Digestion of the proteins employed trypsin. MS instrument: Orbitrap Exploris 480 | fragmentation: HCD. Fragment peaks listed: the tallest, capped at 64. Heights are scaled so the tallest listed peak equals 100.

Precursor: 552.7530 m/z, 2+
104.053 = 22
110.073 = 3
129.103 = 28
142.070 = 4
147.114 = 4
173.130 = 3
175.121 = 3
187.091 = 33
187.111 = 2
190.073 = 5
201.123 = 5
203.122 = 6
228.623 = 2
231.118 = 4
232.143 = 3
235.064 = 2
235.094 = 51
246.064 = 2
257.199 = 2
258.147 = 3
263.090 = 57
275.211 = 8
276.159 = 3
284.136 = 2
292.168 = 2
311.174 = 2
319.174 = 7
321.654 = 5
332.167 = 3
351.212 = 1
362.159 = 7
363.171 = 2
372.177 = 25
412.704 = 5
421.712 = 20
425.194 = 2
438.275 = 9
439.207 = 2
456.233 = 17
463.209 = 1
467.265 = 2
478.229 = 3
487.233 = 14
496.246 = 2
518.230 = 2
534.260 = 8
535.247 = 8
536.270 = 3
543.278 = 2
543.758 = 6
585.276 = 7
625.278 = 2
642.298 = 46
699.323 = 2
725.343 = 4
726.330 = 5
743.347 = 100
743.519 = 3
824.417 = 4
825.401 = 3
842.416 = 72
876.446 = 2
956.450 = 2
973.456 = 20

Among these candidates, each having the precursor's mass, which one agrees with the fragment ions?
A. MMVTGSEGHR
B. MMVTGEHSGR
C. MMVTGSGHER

Selected: B, MMVTGEHSGR.

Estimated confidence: confident, 99%
What each peak is: imm. M = 104.053 | imm. H = 110.073 | internal-VT-CO = 173.130 | y1 = 175.121 | internal-VT = 201.123 | internal-MV-CO = 203.122 | internal-MV = 231.118 | y2 = 232.143 | a2 = 235.094 | internal-VTG = 258.147 | b2 = 263.090 | y5-H2O++ = 284.136 | y3 = 319.174 | y6++ = 321.654 | internal-MVT = 332.167 | b3 = 362.159 | y7-H2O++ = 363.171 | y7++ = 372.177 | y8-H2O++ = 412.704 | y8++ = 421.712 | y4-NH3 = 439.207 | y4 = 456.233 | b4 = 463.209 | y9-H2O++ = 478.229 | y9++ = 487.233 | y5 = 585.276 | y6-NH3 = 625.278 | y6 = 642.298 | y7-H2O = 725.343 | y7 = 743.347 | y8 = 842.416 | y9 = 973.456